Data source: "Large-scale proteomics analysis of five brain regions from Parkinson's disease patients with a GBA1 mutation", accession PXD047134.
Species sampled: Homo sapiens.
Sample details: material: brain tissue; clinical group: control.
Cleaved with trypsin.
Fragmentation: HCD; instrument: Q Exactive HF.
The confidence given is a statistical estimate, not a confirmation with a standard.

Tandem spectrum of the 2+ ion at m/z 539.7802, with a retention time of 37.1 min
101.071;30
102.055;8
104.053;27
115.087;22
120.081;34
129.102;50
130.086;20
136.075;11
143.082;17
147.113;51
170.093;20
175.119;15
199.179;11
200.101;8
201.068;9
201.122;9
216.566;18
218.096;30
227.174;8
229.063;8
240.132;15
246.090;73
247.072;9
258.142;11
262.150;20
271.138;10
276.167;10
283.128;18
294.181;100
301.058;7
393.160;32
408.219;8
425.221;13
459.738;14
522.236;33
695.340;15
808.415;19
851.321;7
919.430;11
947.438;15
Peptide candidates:
1. AAQLEQYQK - very high
PTMs: none | Theoretical neutral mass: 1077.5455 Da | Cleavages seen: 4 of 8 | Source protein: Beta-soluble NSF attachment protein (NAPB, Q9H115) | Position in protein: 172-180 | Observed mass: 1077.546 Da | Order not shown by the fragments: E5-Q8
Peak identities: Q immonium 101.071, E immonium 102.055, a2 115.087, y1-H2O 129.102, y1-NH3 130.086, Y immonium 136.075, b2 143.082, y1 147.113, y2-NH3 258.142, b3 271.138, y7-H2O++ 459.738, y5 695.340, y6 808.415